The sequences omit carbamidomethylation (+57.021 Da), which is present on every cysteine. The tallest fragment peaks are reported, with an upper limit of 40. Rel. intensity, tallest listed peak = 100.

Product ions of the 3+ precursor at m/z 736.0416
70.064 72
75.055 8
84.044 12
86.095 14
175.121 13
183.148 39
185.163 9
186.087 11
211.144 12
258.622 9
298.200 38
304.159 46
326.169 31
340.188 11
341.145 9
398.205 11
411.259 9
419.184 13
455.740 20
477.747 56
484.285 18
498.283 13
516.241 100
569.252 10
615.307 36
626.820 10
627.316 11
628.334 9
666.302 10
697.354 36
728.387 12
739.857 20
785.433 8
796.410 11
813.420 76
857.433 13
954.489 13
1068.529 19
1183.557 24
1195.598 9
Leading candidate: RVLDGSGQPIDGGPEIVPDER (almost certain)
Modified residues: none
Elemental formula: C93H152N28O34
Mass error: +0.2 ppm
Explained intensity: 88%
Bond coverage: 15 of 20
Termini: one end was not made by the enzyme
Order taken from the database: R1-D4, G5-S6, G7-Q8
Fragment assignments:
70.064 72 immonium P
75.055 8 ?
84.044 12 immonium E-18
86.095 14 immonium L/I
175.121 13 y1
183.148 39 int PI-28
185.163 9 ?
186.087 11 int GQ
211.144 12 int PI
258.622 9 y4(2+)
298.200 38 ?
304.159 46 y2
326.169 31 int PID
340.188 11 int PEI
341.145 9 int GGPE
398.205 11 b8-18(2+)
411.259 9 ?
419.184 13 y3
455.740 20 b9(2+)
477.747 56 y8(2+)
484.285 18 b4
498.283 13 ?
516.241 100 y4
569.252 10 ?
615.307 36 y5
626.820 10 b13(2+)
627.316 11 b13(2+) M+1
628.334 9 b6
666.302 10 ?
697.354 36 y13(2+)
728.387 12 y6
739.857 20 b15(2+)
785.433 8 ?
796.410 11 b16(2+)
813.420 76 b8
857.433 13 y7
954.489 13 y8
1068.529 19 y10
1183.557 24 y11
1195.598 9 b12

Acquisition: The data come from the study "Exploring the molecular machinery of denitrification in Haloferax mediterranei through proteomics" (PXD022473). Taxon: Haloferax mediterranei ATCC 33500. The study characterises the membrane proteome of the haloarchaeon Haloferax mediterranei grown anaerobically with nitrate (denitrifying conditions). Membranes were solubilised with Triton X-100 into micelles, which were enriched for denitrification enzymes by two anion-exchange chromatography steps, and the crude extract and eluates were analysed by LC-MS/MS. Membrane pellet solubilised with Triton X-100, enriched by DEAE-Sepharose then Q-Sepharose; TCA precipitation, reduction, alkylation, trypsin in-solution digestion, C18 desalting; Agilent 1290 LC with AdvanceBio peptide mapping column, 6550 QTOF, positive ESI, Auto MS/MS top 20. Experimental condition: strain: R-4 (ATCC 33500); material: membrane fraction (detergent micelles); genotype: wild type; treatment: anaerobic with 50 mM nitrate (denitrifying); time: 6 days anaerobic incubation; medium: 20% salt water with 0.5% yeast extract; extract: Triton X-100 solubilised membrane proteins; method: reversed-phase peptide LC, positive ESI QTOF, Auto MS/MS. Protease used: trypsin. MS/MS fragmentation: CID.